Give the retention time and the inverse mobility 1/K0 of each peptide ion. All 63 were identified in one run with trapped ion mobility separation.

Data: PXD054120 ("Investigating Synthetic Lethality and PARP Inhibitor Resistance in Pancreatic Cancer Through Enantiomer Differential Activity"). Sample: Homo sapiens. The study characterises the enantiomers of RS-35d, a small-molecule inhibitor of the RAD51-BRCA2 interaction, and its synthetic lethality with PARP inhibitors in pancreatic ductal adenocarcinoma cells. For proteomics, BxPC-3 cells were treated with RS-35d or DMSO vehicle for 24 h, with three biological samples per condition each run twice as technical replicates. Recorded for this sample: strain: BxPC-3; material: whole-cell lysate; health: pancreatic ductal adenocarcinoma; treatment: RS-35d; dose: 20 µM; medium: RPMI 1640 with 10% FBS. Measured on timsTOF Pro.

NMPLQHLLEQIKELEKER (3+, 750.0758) RT 47.0 min; 1/K0 = 0.982
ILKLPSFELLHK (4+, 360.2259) RT 39.0 min; 1/K0 = 0.743
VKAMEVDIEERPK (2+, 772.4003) RT 29.8 min; 1/K0 = 1.102
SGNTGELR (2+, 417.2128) RT 9.6 min; 1/K0 = 0.741
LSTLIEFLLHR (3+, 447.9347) RT 50.7 min; 1/K0 = 0.797
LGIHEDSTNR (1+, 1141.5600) RT 13.8 min; 1/K0 = 1.138
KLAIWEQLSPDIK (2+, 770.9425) RT 39.7 min; 1/K0 = 1.050
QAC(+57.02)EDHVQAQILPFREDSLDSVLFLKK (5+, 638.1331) RT 45.4 min; 1/K0 = 0.928
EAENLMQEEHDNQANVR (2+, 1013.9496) RT 21.3 min; 1/K0 = 1.148
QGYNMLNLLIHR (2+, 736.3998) RT 43.2 min; 1/K0 = 1.034
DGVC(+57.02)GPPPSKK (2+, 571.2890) RT 11.3 min; 1/K0 = 0.869
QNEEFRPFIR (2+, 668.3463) RT 27.7 min; 1/K0 = 0.957
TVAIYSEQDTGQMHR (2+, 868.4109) RT 21.9 min; 1/K0 = 1.110
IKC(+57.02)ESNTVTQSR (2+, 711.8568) RT 11.7 min; 1/K0 = 0.971
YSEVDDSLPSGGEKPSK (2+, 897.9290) RT 20.8 min; 1/K0 = 1.080
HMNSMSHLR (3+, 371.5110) RT 10.1 min; 1/K0 = 0.733
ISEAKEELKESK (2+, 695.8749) RT 12.1 min; 1/K0 = 1.013
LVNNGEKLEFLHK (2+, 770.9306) RT 24.3 min; 1/K0 = 1.084
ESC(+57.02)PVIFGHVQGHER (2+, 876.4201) RT 21.6 min; 1/K0 = 1.098
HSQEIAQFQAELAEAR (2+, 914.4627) RT 32.9 min; 1/K0 = 1.115
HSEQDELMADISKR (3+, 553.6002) RT 25.8 min; 1/K0 = 0.846
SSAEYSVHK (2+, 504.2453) RT 7.8 min; 1/K0 = 0.829
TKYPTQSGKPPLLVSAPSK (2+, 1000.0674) RT 23.7 min; 1/K0 = 1.208
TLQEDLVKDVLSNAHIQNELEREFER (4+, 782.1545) RT 50.2 min; 1/K0 = 1.004
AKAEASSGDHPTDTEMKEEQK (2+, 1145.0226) RT 11.6 min; 1/K0 = 1.171
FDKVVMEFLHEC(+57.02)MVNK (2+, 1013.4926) RT 40.9 min; 1/K0 = 1.239
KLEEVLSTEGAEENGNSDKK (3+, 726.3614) RT 20.0 min; 1/K0 = 0.965
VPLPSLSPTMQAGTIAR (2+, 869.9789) RT 39.9 min; 1/K0 = 1.106
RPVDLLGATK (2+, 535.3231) RT 17.8 min; 1/K0 = 0.875
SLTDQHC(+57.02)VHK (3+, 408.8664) RT 7.7 min; 1/K0 = 0.699
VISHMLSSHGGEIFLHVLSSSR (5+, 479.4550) RT 37.7 min; 1/K0 = 0.876
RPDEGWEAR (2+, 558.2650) RT 14.9 min; 1/K0 = 0.862
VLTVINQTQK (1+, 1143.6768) RT 22.7 min; 1/K0 = 1.203
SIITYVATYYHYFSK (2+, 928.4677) RT 50.7 min; 1/K0 = 1.176
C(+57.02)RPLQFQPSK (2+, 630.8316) RT 18.4 min; 1/K0 = 0.929
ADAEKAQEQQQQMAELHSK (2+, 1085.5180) RT 16.3 min; 1/K0 = 1.188
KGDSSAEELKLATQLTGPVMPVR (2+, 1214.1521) RT 39.2 min; 1/K0 = 1.374
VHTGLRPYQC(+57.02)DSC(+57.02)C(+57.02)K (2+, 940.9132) RT 14.6 min; 1/K0 = 1.104
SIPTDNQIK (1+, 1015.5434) RT 18.4 min; 1/K0 = 1.220
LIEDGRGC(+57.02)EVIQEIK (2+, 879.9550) RT 29.9 min; 1/K0 = 1.115
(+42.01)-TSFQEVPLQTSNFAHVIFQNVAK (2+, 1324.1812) RT 57.4 min; 1/K0 = 1.389
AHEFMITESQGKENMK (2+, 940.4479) RT 20.3 min; 1/K0 = 1.151
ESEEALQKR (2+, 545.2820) RT 8.1 min; 1/K0 = 0.878
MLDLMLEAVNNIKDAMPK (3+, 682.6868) RT 56.8 min; 1/K0 = 1.022
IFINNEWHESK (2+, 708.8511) RT 26.0 min; 1/K0 = 1.028
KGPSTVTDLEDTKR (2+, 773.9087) RT 16.5 min; 1/K0 = 1.016
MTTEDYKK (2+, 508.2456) RT 7.8 min; 1/K0 = 0.840
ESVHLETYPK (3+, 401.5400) RT 20.6 min; 1/K0 = 0.688
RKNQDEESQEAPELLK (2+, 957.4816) RT 18.9 min; 1/K0 = 1.117
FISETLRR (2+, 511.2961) RT 19.5 min; 1/K0 = 0.868
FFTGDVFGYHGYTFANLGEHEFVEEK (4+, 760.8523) RT 46.6 min; 1/K0 = 1.034
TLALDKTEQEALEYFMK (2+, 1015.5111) RT 49.4 min; 1/K0 = 1.273
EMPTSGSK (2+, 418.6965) RT 8.0 min; 1/K0 = 0.766
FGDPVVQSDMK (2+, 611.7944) RT 27.4 min; 1/K0 = 0.909
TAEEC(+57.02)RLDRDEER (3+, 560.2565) RT 12.9 min; 1/K0 = 0.814
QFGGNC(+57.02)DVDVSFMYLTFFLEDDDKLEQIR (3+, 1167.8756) RT 59.0 min; 1/K0 = 1.130
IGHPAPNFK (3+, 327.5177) RT 15.7 min; 1/K0 = 0.726
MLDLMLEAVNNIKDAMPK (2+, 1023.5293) RT 56.8 min; 1/K0 = 1.343
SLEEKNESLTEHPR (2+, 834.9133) RT 14.8 min; 1/K0 = 1.067
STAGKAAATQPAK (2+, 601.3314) RT 12.8 min; 1/K0 = 0.920
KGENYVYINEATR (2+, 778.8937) RT 22.6 min; 1/K0 = 1.007
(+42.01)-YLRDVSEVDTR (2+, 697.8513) RT 24.1 min; 1/K0 = 0.993
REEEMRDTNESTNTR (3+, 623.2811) RT 7.6 min; 1/K0 = 0.854